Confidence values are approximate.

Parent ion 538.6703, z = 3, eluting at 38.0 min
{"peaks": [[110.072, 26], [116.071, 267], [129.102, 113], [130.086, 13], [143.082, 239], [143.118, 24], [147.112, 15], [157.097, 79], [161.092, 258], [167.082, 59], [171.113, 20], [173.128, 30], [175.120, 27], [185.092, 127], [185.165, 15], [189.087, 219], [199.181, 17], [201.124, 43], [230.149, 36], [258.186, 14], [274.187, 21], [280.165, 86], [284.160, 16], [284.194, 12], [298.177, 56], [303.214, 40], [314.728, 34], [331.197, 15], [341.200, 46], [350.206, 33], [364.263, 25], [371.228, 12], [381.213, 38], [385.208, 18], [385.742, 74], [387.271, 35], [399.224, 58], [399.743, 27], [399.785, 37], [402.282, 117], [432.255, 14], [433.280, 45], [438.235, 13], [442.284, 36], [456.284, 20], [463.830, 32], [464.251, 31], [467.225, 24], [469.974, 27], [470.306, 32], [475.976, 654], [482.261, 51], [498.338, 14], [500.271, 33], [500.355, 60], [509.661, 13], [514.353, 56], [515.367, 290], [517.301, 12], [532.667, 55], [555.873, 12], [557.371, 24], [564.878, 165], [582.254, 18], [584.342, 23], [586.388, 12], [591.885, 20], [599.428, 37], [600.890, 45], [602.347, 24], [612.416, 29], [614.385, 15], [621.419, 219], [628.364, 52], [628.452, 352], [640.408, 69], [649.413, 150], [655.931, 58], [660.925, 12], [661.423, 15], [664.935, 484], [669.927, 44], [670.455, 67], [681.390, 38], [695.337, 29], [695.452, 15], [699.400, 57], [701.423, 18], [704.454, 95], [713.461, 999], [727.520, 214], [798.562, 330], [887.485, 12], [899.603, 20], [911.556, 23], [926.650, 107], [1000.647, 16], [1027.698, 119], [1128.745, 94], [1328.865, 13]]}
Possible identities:
1. STPSLTTKAVLLVRK	99%
Modified residues: none | Formula: C72H132N20O21 | Calculated mass: 1612.9876 Da | Precursor error: +0.9 ppm | Explained intensity: 75% | Backbone bonds with an ion: 14 of 14 | Protein: Interleukin-6 receptor subunit alpha (IL6R, P08887) | Protein positions: 138-152 | Species: Homo sapiens | Measured neutral mass: 1612.989 Da
Peak labels:
| m/z | ion |
|---|---|
| 129.102 | y(1)-18 |
| 130.086 | y(1)-17 |
| 143.118 | internal-AV-28 |
| 147.112 | y(1) |
| 157.097 | internal-PS-28 |
| 161.092 | a(2) |
| 167.082 | internal-PS-18 |
| 171.113 | internal-AV |
| 173.128 | internal-SL-28 |
| 185.092 | internal-PS |
| 189.087 | b(2) |
| 201.124 | internal-SL |
| 230.149 | internal-TK |
| 258.186 | y(4)^2 |
| 280.165 | internal-PSL-18 |
| 284.194 | internal-AVL |
| 298.177 | internal-PSL |
| 303.214 | y(2) |
| 314.728 | y(5)^2 |
| 331.197 | internal-TTK |
| 364.263 | y(6)^2 |
| 399.224 | internal-TPSL |
| 399.785 | y(7)^2 |
| 402.282 | y(3) |
| 463.830 | y(8)^2 |
| 475.976 | y(13)^3 |
| 498.338 | y(4)-17 |
| 500.271 | internal-PSLTT |
| 509.661 | y(14)^3 |
| 514.353 | y(9)^2 |
| 515.367 | y(4) |
| 532.667 | prec-18^3 |
| 555.873 | y(10)-18^2 |
| 564.878 | y(10)^2 |
| 612.416 | y(11)-18^2 |
| 621.419 | y(11)^2 |
| 628.364 | internal-PSLTTK |
| 628.452 | y(5) |
| 655.931 | y(12)-18^2 |
| 664.935 | y(12)^2 |
| 704.454 | y(13)-18^2 |
| 713.461 | y(13)^2 |
| 727.520 | y(6) |
| 798.562 | y(7) |
| 887.485 | b(9) |
| 926.650 | y(8) |
| 1027.698 | y(9) |
| 1128.745 | y(10) |
| 1328.865 | y(12) |

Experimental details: The sample under study is from Homo sapiens. The peptides come from proteins digested with trypsin. Fragmented using HCD.